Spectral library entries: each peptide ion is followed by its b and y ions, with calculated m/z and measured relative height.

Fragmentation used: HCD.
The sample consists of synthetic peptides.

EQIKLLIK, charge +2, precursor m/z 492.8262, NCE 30
147.113 <10000>[y1] 258.108 <2800>[b2] 260.197 <3201>[y2] 364.276 <500>[y6^2+] 371.193 <600>[b3] 373.281 <1700>[y3] 428.305 <200>[y7^2+] 486.365 <2900>[y4]
499.287 <200>[b4] 612.372 <1100>[b5] 614.460 <3799>[y5] 725.456 <1500>[b6] 727.544 <5000>[y6] 838.540 <1000>[b7]

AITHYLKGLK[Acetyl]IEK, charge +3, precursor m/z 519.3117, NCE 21
147.113 <600>[y1] 185.128 <1600>[b2] 276.155 <200>[y2] 286.176 <300>[b3] 365.229 <400>[y6^2+] 389.239 <100>[y3] 414.242 <200>[b7^2+] 423.235 <300>[b4]
429.276 <200>[y7^2+] 485.818 <200>[y8^2+] 499.295 <200>[b9^2+] 559.345 <200>[y4] 567.350 <700>[y9^2+] 584.348 <300>[b10^2+] 586.298 <300>[b5] 635.880 <1500>[y10^2+]
640.890 <300>[b11^2+] 686.403 <10000>[y11^2+] 699.382 <600>[b6] 705.411 <800>[b12^2+] 729.451 <900>[y6] 742.945 <700>[y12^2+] 827.477 <200>[b7] 1133.693 <100>[y9]

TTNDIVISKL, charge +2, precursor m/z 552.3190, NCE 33
132.102 <723>[y1] 203.103 <8071>[b2] 260.197 <5420>[y2] 317.146 <482>[b3] 347.229 <10000>[y3] 432.173 <5542>[b4] 460.313 <7832>[y4] 501.795 <120>[y9^2+]
545.257 <1445>[b5] 559.381 <8677>[y5] 644.325 <844>[b6] 672.465 <2771>[y6] 787.492 <2891>[y7] 901.535 <6865>[y8] 1002.583 <964>[y9]

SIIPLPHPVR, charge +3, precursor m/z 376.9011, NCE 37
175.119 <2300>[y1] 201.123 <2400>[b2] 254.653 <2300>[y4^2+] 274.187 <200>[y2] 303.180 <2900>[y5^2+] 359.722 <200>[y6^2+] 371.240 <9399>[y3] 408.248 <200>[y7^2+]
508.299 <1899>[y4] 605.352 <10000>[y5] 718.436 <1200>[y6] 815.489 <1000>[y7]

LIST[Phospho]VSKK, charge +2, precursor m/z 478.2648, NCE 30
147.113 <2000>[y1] 227.175 <4099>[b2] 275.208 <500>[y2] 314.207 <300>[b3] 362.240 <2000>[y3] 365.181 <600>[y6^2+] 421.723 <1400>[y7^2+] 461.308 <1300>[y4]
642.322 <300>[y5] 681.322 <200>[b6] 729.354 <10000>[y6] 842.438 <2100>[y7]

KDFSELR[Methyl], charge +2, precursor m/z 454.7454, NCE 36
189.135 <5298>[y1] 244.129 <700>[b2] 302.219 <2700>[y2] 391.198 <100>[b3] 431.261 <800>[y3] 518.293 <3601>[y4] 665.362 <8101>[y5] 780.389 <10000>[y6]

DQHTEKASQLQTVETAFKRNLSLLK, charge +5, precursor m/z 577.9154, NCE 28
147.113 <700>[y1] 244.093 <500>[b2] 260.197 <300>[y2] 342.493 <200>[b9^3+] 370.172 <100>[b6^2+] 380.188 <300>[b10^3+] 381.152 <400>[b3] 405.691 <200>[b7^2+]
422.874 <800>[b11^3+] 430.935 <1200>[y11^3+] 449.207 <200>[b8^2+] 456.557 <1200>[b12^3+] 473.949 <700>[y12^3+] 486.322 <100>[y8^2+] 489.579 <100>[b13^3+] 506.972 <700>[y13^3+]
513.236 <2000>[b9^2+] 540.654 <500>[y14^3+] 559.856 <1100>[y9^2+] 569.778 <2400>[b10^2+] 595.374 <1600>[y10^2+] 611.242 <300>[b5] 621.035 <200>[y16^3+] 633.807 <1700>[b11^2+]
645.898 <4199>[y11^2+] 684.331 <2500>[b12^2+] 710.420 <10000>[y12^2+] 733.865 <300>[b13^2+] 759.954 <2300>[y13^2+] 798.387 <400>[b14^2+] 810.478 <3401>[y14^2+] 874.507 <300>[y15^2+]

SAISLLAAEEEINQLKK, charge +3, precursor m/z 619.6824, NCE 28
147.113 <300>[y1] 159.076 <1801>[b2] 272.160 <900>[b3] 275.208 <400>[y2] 359.193 <500>[b4] 388.292 <200>[y3] 472.277 <200>[b5] 501.285 <100>[y8^2+]
565.806 <300>[y9^2+] 601.325 <1000>[y10^2+] 630.393 <500>[y5] 636.843 <2700>[y11^2+] 693.385 <3899>[y12^2+] 743.477 <400>[y6] 749.927 <2800>[y13^2+] 793.443 <10000>[y14^2+]
849.985 <4299>[y15^2+] 872.520 <400>[y7] 885.504 <200>[y16^2+] 1001.563 <600>[y8] 1130.605 <700>[y9] 1201.642 <800>[y10] 1272.679 <700>[y11] 1385.763 <100>[y12]

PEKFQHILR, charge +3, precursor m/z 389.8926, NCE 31
175.119 <6699>[y1] 227.103 <2700>[b2] 269.677 <3799>[y4^2+] 288.203 <7598>[y2] 333.706 <300>[y5^2+] 355.198 <400>[b3] 401.287 <10000>[y3] 407.240 <2400>[y6^2+]
440.737 <400>[b7^2+] 471.288 <6802>[y7^2+] 502.266 <500>[b4] 535.809 <3999>[y8^2+] 538.346 <9702>[y4] 630.325 <200>[b5] 666.405 <5801>[y5] 767.383 <400>[b6]
813.473 <7900>[y6]

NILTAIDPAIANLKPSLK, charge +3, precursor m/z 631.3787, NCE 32
147.113 <1100>[y1] 228.134 <7900>[b2] 260.197 <300>[y2] 341.218 <2600>[b3] 435.774 <300>[y8^2+] 442.266 <300>[b4] 444.282 <4900>[y4] 492.316 <700>[y9^2+]
527.835 <600>[y10^2+] 572.377 <1801>[y5] 576.361 <10000>[y11^2+] 633.874 <3101>[y12^2+] 685.461 <500>[y6] 690.417 <1600>[y13^2+] 725.935 <1400>[y14^2+] 776.459 <1801>[y15^2+]
799.504 <1801>[y7] 833.001 <1000>[y16^2+] 870.541 <4600>[y8] 983.625 <1700>[y9] 1054.662 <1100>[y10] 1151.715 <7700>[y11] 1266.742 <3301>[y12] 1379.826 <400>[y13]
1450.863 <300>[y14]

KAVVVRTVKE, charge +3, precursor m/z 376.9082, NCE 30
148.060 <10000>[y1] 276.155 <3888>[y2] 299.208 <556>[b3] 327.227 <1388>[b6^2+] 366.224 <2222>[y6^2+] 415.758 <3054>[y7^2+] 427.285 <833>[b8^2+] 465.293 <3332>[y8^2+]
491.332 <556>[b9^2+] 500.811 <5000>[y9^2+] 632.373 <1666>[y5] 731.441 <5553>[y6] 754.493 <1666>[b7] 830.509 <7498>[y7] 853.562 <3054>[b8]

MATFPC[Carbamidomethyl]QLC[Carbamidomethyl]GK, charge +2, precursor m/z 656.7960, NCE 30
147.113 <1100>[y1] 203.085 <1600>[b2] 204.134 <600>[y2] 304.133 <2600>[b3] 364.165 <1000>[y3] 431.699 <3701>[y7^2+] 477.249 <400>[y4] 505.233 <1200>[y8^2+]
605.308 <400>[y5] 765.338 <800>[y6] 862.391 <10000>[y7] 1009.459 <1600>[y8] 1110.507 <1000>[y9]